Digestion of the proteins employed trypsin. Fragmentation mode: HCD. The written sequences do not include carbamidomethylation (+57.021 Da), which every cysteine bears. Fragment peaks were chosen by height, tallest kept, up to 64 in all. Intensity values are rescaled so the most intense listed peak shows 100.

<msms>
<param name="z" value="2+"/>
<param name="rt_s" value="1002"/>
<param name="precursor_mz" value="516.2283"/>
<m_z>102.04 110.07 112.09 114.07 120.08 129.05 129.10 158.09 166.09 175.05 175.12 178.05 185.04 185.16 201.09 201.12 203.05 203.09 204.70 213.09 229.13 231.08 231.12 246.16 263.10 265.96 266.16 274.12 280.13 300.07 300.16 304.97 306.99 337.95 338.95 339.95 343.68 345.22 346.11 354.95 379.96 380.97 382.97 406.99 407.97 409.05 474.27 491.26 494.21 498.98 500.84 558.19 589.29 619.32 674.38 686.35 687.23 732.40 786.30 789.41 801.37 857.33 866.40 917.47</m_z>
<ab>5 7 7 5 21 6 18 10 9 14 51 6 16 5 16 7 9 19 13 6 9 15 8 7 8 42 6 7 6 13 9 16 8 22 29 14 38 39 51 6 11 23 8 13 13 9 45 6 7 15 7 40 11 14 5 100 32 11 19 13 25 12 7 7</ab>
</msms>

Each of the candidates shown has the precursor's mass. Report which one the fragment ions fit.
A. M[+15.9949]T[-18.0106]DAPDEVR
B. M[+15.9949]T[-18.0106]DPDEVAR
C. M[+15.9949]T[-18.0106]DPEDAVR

B, sequence M[+15.9949]T[-18.0106]DPDEVAR.

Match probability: 90%
Annotation:
ion	m/z
y1	175.12
y2	246.16
y3	345.22
y4	474.27
y5	589.29
y6	686.35
y6^2	343.68
y7	801.37
b2	231.08
b3	346.11
b5	558.19
b6	687.23
b7	786.30
b8	857.33
y1-NH3	158.09
y2-NH3	229.13
y8-H2O	866.40
a2	203.09
int. DP	213.09
int. EVA	300.16
immonium R-NH3	112.09